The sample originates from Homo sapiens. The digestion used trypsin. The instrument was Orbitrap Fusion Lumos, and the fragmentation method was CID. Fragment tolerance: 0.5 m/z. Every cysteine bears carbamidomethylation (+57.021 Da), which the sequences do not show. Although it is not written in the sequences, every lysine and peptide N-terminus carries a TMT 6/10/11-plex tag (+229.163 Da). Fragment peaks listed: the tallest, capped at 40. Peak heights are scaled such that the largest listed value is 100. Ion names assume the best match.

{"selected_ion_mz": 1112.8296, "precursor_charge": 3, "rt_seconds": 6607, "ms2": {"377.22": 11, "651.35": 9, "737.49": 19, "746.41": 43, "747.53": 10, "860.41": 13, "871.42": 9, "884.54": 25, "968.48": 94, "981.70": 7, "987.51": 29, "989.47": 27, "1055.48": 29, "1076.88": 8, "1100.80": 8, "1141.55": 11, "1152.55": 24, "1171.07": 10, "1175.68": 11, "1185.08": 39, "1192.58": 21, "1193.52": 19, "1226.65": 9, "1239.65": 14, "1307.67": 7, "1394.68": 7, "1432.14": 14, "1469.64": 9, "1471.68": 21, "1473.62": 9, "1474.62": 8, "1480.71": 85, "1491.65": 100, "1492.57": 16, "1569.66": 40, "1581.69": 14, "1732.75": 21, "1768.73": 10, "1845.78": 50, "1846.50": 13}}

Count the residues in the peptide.
It contains 27 residues.

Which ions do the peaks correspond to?
651.35: y6
871.42: y8
968.48: y9
1055.48: y10
1192.58: y11
1307.67: y12
1394.68: y13
1491.65: y14
746.41: y14^2
884.54: y16^2
1432.14: y25^2
1480.71: y26^2
987.51: y26^3
377.22: b1
860.41: b5
989.47: b6
1152.55: b7
1239.65: b8
1569.66: b11
1732.75: b12
1845.78: b13
1141.55: b17^2
1185.08: b18^2
1581.69: b26^2
1473.62: y14-H2O
737.49: y14-H2O^2
1471.68: y26-H2O^2
1193.52: y11+i
1474.62: y14-H2O+i
1492.57: y14+i

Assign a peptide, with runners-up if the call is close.
FPPCEEYSQSDYLPSDHSPGYYAGGQR
Estimated probability: 99%
Runners-up: none found

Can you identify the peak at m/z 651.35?
For m/z 651.35, the assignment is y6: the last 6 residues (YAGGQR), charge 1+.

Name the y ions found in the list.
y6, y8, y9, y10, y11, y12, y13, y14, y16, y25 and y26.